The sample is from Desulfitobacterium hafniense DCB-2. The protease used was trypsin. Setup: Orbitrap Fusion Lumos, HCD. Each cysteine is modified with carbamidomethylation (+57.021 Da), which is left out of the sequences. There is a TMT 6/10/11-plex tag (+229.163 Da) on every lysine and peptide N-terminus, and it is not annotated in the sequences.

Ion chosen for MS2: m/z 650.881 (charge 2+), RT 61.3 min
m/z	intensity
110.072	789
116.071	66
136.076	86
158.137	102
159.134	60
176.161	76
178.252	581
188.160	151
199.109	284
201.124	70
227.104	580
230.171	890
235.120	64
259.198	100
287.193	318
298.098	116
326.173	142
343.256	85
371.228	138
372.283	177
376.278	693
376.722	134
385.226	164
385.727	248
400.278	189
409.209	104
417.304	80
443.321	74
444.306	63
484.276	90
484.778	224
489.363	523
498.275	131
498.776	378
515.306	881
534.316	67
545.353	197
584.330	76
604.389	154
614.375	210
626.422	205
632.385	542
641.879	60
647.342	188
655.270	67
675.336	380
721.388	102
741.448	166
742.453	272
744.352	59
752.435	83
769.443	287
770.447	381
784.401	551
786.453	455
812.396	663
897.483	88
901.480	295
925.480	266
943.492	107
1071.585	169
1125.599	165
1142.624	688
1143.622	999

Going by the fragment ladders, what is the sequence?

At charge 2+, a precursor m/z of 650.881 gives a neutral mass of 1299.747 Da.

Series: y; read from: C-terminus; start: water plus a proton (19.018):
y1 376.278: +357.260 = K(+229.16)
y2 489.363: +113.085 = L/I
y3 626.422: +137.059 = H
y4 786.453: +160.031 = C(+57.02)
y5 901.480: +115.027 = D
The last y ion falls 399.27 short of MH+, which corresponds to a gap, perhaps A + V, or G + L/I, after taking off the terminal +229.16

b series, read from the N-terminus, beginning at a proton (1.007):
b1 287.193: +286.186 = G with the terminal +229.16
b2 400.278: +113.085 = L/I
b3 515.306: +115.028 = D
b4 675.336: +160.030 = C(+57.02)
b5 812.396: +137.060 = H
b6 925.480: +113.084 = L/I
Subtracting water and the last b ion from MH+: 357.26 = K(+229.16)

The assignment is GIDCHIK, and calculation gives its mass as 1299.737 Da. The ladders do not distinguish L from I.

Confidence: 99%
Peak annotations:
230.171	cleaved tag
515.306	b3
110.072	H immonium
376.278	y1
812.396	b5
784.401	a5
489.363	y2
786.453	y4
675.336	b4
498.776	y6-H2O++
287.193	b1
901.480	y5
925.480	b6
626.422	y3
400.278	b2
647.342	a4
372.283	a2
259.198	a1
897.483	a6
641.879	parent-H2O++